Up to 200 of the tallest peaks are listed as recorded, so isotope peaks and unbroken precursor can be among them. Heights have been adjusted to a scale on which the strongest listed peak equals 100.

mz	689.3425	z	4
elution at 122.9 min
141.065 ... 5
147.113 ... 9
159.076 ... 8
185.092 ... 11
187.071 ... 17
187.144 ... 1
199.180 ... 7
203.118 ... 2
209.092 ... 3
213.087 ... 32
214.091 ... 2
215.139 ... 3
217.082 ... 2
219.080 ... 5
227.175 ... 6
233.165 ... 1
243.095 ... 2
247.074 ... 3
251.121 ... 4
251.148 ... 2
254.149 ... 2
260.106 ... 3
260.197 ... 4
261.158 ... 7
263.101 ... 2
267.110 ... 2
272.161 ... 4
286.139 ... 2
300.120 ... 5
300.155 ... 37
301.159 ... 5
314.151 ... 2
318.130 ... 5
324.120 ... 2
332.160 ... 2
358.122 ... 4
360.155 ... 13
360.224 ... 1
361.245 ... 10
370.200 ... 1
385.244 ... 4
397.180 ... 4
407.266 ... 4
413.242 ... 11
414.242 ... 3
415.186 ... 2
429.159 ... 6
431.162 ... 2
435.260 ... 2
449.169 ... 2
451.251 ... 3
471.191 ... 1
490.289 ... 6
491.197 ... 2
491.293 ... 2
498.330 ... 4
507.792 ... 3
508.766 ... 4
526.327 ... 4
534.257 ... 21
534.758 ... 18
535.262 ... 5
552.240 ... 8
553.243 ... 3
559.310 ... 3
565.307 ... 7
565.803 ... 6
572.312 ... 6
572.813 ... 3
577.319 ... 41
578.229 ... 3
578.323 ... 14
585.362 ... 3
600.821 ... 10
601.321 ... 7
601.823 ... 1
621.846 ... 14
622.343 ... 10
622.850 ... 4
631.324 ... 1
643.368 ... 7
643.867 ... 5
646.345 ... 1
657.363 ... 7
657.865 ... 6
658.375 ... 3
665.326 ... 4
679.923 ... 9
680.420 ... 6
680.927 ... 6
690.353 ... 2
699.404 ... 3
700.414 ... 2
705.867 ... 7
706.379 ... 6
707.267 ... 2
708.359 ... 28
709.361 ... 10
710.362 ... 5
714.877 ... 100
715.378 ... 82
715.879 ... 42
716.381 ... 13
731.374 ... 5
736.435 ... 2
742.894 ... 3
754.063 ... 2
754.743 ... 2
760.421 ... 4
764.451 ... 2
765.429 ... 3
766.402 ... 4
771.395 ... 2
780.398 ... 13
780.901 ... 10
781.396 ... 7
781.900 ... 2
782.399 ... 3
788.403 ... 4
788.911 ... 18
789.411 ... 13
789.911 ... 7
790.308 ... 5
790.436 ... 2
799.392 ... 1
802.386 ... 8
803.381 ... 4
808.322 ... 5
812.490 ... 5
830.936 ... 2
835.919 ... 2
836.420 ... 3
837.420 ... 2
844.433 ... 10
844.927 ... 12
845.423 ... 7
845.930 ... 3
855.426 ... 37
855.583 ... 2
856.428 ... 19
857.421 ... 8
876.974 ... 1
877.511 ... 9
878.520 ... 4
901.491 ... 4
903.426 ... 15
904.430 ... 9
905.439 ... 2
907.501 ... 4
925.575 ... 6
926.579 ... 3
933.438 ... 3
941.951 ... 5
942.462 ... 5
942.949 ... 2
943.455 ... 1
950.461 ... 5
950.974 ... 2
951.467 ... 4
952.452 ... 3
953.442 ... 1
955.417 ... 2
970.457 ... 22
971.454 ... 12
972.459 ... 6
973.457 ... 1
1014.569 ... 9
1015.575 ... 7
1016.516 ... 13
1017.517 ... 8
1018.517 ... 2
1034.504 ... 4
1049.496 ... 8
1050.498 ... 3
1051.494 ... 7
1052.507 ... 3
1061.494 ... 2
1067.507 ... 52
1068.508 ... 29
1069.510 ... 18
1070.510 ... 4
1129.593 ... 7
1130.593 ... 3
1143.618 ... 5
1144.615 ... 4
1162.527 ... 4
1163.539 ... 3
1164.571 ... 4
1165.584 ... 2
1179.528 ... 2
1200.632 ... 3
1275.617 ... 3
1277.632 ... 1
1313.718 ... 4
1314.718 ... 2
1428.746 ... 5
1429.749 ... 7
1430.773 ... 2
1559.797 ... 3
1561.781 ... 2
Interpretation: GELLLTHLHEGIDMQPDFMSETLK
Chance of being right: 0.99
Modifications: none
Molecular formula: C121H192N30O39S2
Calculated monoisotopic mass: 2753.3404 Da
Mass error: +0.2 ppm
Order taken from the database: G1-E2, T6-L8
Fragment annotation:
147.113 y1
159.076 a2
185.092 internal PD-CO
187.071 b2
187.144 internal LT-CO
199.180 internal LL-CO
213.087 internal PD
214.091 internal PD isotope
215.139 internal LT
217.082 internal SE
219.080 internal MS
227.175 internal LL
247.074 internal DM
251.148 internal HL
260.106 internal MQ
260.197 y2
263.101 internal DF
267.110 internal HE
272.161 a3
286.139 internal GID
300.120 internal SET-H2O
300.155 b3
301.159 b3 isotope
318.130 internal SET
360.155 internal PDF
361.245 y3
385.244 a4
413.242 b4
414.242 b4 isotope
449.169 internal MSET
490.289 y4
491.197 internal PDFM
491.293 y4 isotope
498.330 a5
507.792 b9++
526.327 b5
534.257 y9++
534.758 y9++ isotope
535.262 y9++ 2nd isotope
559.310 y5-H2O
572.312 b10++
572.813 b10++ isotope
577.319 y5
578.229 internal PDFMS
578.323 y5 isotope
600.821 b11++
601.321 b11++ isotope
601.823 b11++ 2nd isotope
657.363 b12++
657.865 b12++ isotope
705.867 b13-H2O++
707.267 internal PDFMSE
708.359 y6
709.361 y6 isotope
710.362 y6 2nd isotope
714.877 b13++
715.378 b13++ isotope
715.879 b13++ 2nd isotope
716.381 b13++ 3rd isotope
771.395 b14-H2O++
780.398 b14++
780.901 b14++ isotope
781.396 b14++ 2nd isotope
781.900 b14++ 3rd isotope
835.919 b15-NH3++
844.433 b15++
855.426 y7
856.428 y7 isotope
877.511 b8
878.520 b8 isotope
941.951 b17-NH3++
950.461 b17++
952.452 y8-H2O
970.457 y8
971.454 y8 isotope
972.459 y8 2nd isotope
973.457 y8 3rd isotope
1014.569 b9
1015.575 b9 isotope
1049.496 y9-H2O
1050.498 y9-H2O isotope
1067.507 y9
1068.508 y9 isotope
1069.510 y9 2nd isotope
1070.510 y9 3rd isotope
1143.618 b10
1144.615 b10 isotope
1200.632 b11
1313.718 b12
1314.718 b12 isotope
1428.746 b13
1429.749 b13 isotope
1559.797 b14
Probably mixed in: QPLILINPEIVK (2+, m/z 688.93): y5 585.362, y6 699.404, y7 812.490, y8 925.575

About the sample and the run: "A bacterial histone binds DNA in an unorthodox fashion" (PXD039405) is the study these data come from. Sample details: organism: Bdellovibrio bacteriovorus; material: cells; extract: whole cell extract; method: Q Exactive, HCD, 120 min gradient. Digestion: trypsin. Fragmentation was done with HCD.